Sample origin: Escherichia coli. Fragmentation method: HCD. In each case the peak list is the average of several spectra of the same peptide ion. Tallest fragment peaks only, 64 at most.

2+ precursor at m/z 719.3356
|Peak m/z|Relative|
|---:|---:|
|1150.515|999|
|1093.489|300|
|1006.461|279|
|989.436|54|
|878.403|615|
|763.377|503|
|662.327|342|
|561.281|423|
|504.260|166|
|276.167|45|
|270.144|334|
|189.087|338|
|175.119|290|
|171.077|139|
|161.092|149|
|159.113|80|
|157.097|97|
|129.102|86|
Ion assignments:
ion	m/z
y1 +R	175.119
y2 +T	276.167
y4 +PM	504.260
y5 +G	561.281
y6 +T	662.327
y7 +T	763.377
y8 +D	878.403
y9 +Q	1006.461
y10 +S	1093.489
y11 +G	1150.515
b2 +TS	189.087
y9-NH3	989.436
b2-H2O	171.077
b3-H2O	270.144
a2	161.092
VG-CO internal	129.102
VG internal	157.097
Candidate peptides:
- TSVGSQDTTGPMTR | 99%
Elemental formula: C56H96N18O24S
Calculated monoisotopic mass: 1436.6566 Da
Cleavages seen: 11 of 13
From protein: Aconitate hydratase B (acnB, P36683)
Species: Escherichia coli
Order not fixed by the main ion series: T1-S2, P11-M12